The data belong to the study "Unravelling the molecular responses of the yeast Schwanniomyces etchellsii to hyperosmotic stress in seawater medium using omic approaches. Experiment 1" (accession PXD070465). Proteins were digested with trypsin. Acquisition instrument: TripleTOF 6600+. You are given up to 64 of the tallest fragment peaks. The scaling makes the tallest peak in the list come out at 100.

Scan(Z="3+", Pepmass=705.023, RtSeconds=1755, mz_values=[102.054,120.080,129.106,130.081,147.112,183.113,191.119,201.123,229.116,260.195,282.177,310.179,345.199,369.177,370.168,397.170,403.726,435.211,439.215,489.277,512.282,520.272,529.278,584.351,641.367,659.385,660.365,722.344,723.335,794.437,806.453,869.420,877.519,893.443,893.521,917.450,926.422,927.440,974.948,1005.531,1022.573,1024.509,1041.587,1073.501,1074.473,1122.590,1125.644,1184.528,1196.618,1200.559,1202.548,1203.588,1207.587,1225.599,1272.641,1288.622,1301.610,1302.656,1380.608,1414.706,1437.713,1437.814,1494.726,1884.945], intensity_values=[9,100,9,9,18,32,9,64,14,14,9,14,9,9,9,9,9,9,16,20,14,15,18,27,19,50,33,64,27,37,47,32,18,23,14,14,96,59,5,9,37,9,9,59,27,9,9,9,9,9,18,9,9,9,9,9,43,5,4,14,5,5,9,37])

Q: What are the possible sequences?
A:
#1 EVVENKLVEFGFSDEMIK 0.99

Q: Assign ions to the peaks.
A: 120.080 = imm F | 926.422 = y8 | 722.344 = y6 | 201.123 = a2 | 1073.501 = y9 | 927.440 = b16^2+ | 1301.610 = y11 | 1884.945 = y16 | 794.437 = b7-H2O | 869.420 = y7 | 893.443 = y15^2+ | 147.112 = y1 | 1202.548 = y10 | 439.215 = b4-H2O | 520.272 = y4 | 229.116 = b2 | 260.195 = y2 | 310.179 = b3-H2O | 893.521 = b8-H2O | 1414.706 = y12 | 102.054 = a1 | 435.211 = y7^2+ | 1184.528 = y10-H2O